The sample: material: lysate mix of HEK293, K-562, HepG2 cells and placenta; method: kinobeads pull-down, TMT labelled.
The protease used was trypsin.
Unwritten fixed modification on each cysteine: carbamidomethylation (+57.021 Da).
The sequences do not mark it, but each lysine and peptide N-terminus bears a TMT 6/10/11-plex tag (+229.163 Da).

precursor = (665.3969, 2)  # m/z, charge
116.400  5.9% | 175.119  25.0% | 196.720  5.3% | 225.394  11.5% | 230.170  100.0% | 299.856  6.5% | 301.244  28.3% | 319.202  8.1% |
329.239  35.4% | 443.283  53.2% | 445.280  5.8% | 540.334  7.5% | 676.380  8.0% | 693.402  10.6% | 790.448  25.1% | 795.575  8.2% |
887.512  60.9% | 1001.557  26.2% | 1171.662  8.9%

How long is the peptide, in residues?
A total of 10 residues.

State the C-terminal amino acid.
It is arginine (R).

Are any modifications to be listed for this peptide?
Nope.

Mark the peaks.
175.119 y1 +R | 693.402 y6 | 790.448 y7 +P | 887.512 y8 +P | 1001.557 y9 +N | 329.239 b1 +V | 443.283 b2 +N | 540.334 b3 +P | 676.380 y6-NH3 | 301.244 a1 | 230.170 tag ion

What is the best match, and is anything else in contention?
VNPPPPPQVR (firm)